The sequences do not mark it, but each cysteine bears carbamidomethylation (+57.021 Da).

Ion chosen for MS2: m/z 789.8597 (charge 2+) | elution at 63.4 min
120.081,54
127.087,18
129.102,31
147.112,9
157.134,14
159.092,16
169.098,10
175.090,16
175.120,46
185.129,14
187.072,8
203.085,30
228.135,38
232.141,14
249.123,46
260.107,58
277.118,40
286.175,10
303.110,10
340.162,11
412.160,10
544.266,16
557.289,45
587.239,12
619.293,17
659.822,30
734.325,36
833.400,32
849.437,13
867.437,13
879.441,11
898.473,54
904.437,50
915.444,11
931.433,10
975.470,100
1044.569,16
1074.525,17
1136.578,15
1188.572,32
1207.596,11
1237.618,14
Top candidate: AMGMNVAAVDIDDEK
Probability correct: 0.99
Chemical formula: C64H107N17O25S2; Mass error: -1.1 ppm; Matched intensity: 43%; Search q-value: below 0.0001; Protein match: alcohol dehydrogenase (Pden_2367, A1B4L3); Location: 190-204; Organism: Paracoccus denitrificans; Measured neutral mass: 1577.705 Da; Order not shown by the fragments: A1-M2, I11-E14
Fragment matches:
y1-H2O 129.102
y1 147.112
a2 175.090
b2 203.085
b3 260.107
int GMN 303.110
b6-NH3 587.239
y5 619.293
y6 734.325
y7 833.400
y8 904.437
y9 975.470
y10 1074.525
y11 1188.572

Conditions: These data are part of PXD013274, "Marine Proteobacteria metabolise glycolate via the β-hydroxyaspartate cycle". Source species: Paracoccus denitrificans PD1222. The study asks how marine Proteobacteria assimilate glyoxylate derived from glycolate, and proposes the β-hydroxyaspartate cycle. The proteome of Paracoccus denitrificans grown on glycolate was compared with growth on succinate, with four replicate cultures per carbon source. The sample: strain: PD1222; material: cells; time: mid-exponential phase; extract: SDS lysate, tryptic peptides (SP3). Proteins were proteolysed with trypsin. Instrument | Q Exactive.